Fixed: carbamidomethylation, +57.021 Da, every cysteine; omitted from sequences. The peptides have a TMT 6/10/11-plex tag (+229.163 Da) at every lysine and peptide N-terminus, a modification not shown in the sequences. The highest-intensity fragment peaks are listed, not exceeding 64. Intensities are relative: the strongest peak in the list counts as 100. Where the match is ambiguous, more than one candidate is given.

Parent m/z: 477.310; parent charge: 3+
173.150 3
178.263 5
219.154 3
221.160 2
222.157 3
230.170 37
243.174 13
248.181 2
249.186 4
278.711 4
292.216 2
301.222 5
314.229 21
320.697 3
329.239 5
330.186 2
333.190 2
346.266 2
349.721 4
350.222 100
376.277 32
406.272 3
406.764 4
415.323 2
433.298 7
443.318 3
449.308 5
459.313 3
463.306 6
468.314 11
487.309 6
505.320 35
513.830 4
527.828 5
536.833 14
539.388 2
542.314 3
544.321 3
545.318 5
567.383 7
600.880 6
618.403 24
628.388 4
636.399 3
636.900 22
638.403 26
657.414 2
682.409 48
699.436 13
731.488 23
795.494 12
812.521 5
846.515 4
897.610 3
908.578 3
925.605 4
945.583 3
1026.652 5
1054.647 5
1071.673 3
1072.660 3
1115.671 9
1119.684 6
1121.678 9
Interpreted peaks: 376.28 y1, 505.32 y2, 618.40 y3, 731.49 y4, 846.52 y5, 945.58 y6, 329.24 b1, 243.17 b2++, 699.44 b4, 350.22 b4++, 812.52 b5, 406.76 b5++, 925.61 b6, 463.31 b6++, 1054.65 b7, 527.83 b7++, 487.31 y2-H2O, 468.31 b2-NH3, 567.38 b3-NH3, 682.41 b4-NH3, 795.49 b5-NH3, 908.58 b6-NH3, 897.61 a6, 1026.65 a7, 230.17 intact tag
First choice: VRVDILEK (confidence 99%)
PTMs: only the fixed ones; Molecular formula: C59[13C]8H118N14[15N]2O17; Share of listed intensity explained: 66%; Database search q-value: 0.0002; Measured neutral mass: 1428.908 Da; Residues the ladder does not order: none

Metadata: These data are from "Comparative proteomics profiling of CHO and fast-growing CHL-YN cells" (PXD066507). Species sampled: Cricetulus griseus. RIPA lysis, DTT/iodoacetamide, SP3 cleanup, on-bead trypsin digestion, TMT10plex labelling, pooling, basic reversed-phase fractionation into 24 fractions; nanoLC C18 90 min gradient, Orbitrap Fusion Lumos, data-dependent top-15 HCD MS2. Experimental condition: tmt channels: CHO-K1-IgG cells, CHL-YN-IgG cells, lung tissue (triplicates); fraction: 12. Proteolysis was carried out with trypsin. MS2 spectra: HCD, acquired on Orbitrap Fusion Lumos.